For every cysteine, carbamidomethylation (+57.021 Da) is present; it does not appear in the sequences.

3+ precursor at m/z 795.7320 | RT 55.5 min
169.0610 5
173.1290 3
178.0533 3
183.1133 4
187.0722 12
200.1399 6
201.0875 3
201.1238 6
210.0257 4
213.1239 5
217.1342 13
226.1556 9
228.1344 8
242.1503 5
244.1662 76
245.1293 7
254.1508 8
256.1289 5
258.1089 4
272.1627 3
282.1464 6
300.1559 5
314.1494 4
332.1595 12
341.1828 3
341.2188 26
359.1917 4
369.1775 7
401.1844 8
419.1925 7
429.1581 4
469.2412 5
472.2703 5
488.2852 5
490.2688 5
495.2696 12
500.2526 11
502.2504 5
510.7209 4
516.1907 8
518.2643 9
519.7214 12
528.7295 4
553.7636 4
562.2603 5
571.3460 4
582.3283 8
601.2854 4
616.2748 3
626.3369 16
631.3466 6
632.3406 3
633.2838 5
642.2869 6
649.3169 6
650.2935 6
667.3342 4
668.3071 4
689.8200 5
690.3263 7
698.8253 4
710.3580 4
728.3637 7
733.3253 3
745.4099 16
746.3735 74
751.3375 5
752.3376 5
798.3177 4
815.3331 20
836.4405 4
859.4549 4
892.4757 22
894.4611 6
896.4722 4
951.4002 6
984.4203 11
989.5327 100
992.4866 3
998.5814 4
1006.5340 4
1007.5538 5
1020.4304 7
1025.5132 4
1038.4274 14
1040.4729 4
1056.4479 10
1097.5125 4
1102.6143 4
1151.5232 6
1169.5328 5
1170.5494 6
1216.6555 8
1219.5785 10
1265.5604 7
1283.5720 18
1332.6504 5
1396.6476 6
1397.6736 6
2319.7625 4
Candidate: EGLSSGHM[+15.9949]PGSINIPFSSVLDPK
Match probability: 99%
Not ruled out: none
Modifications: oxidation on M8
Calculated monoisotopic mass: 2384.1682 Da
Precursor mass error: +2.5 ppm
Explained intensity: 66%
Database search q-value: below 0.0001
Source protein: Rhodanese domain-containing protein (FUG_LOCUS289738, A0A2H3GCZ0)
Measured neutral mass: 2384.174 Da
Peak assignments: 244.1662 (y2), 359.1917 (y3), 472.2703 (y4), 571.3460 (y5), 745.4099 (y7), 892.4757 (y8), 989.5327 (y9), 495.2696 (y9^2+), 1102.6143 (y10), 1216.6555 (y11), 859.4549 (y16^2+), 187.0722 (b2), 300.1559 (b3), 668.3071 (b7), 815.3331 (b8), 1056.4479 (b11), 528.7295 (b11^2+), 1169.5328 (b12), 1283.5720 (b13), 642.2869 (b13^2+), 1396.6476 (b14), 698.8253 (b14^2+), 226.1556 (y2-H2O), 341.1828 (y3-H2O), 169.0610 (b2-H2O), 282.1464 (b3-H2O), 369.1775 (b4-H2O), 650.2935 (b7-H2O), 751.3375 (b8-CH4SO), 951.4002 (b10-H2O), 1038.4274 (b11-H2O), 519.7214 (b11-H2O^2+), 1151.5232 (b12-H2O), 1219.5785 (b13-CH4SO), 1265.5604 (b13-H2O), 633.2838 (b13-H2O^2+), 1332.6504 (b14-CH4SO), 689.8200 (b14-H2O^2+), 690.3263 (b14-NH3^2+), 272.1627 (a3), 173.1290 (internal LS-CO), 183.1133 (internal LS-H2O), 200.1399 (internal IN-CO), 201.1238 (internal LS), 217.1342 (internal PF-CO), 228.1344 (internal IN), 245.1293 (internal PF), 314.1494 (internal PFS-H2O), 332.1595 (internal PFS), 341.2188 (internal INI), 419.1925 (internal PFSS), 429.1581 (internal SGHM[+15.9949]), 469.2412 (internal PGSIN), 518.2643 (internal PFSSV), 582.3283 (internal PGSINI), 631.3466 (internal PFSSVL)

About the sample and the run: Origin (species): Fusarium graminearum. The study characterises heat shock-induced stress granule-like structures in the wheat pathogen Fusarium graminearum, using purification followed by RNA-seq and proteomics. Proteins in the stress granule-enriched fraction were compared with whole-cell lysate under heat shock to find putative stress granule components, such as the mRNA export factor FgYra1. Experimental condition: extract: stress granule-enriched fraction. For digestion, trypsin was used. MS used: Q Exactive.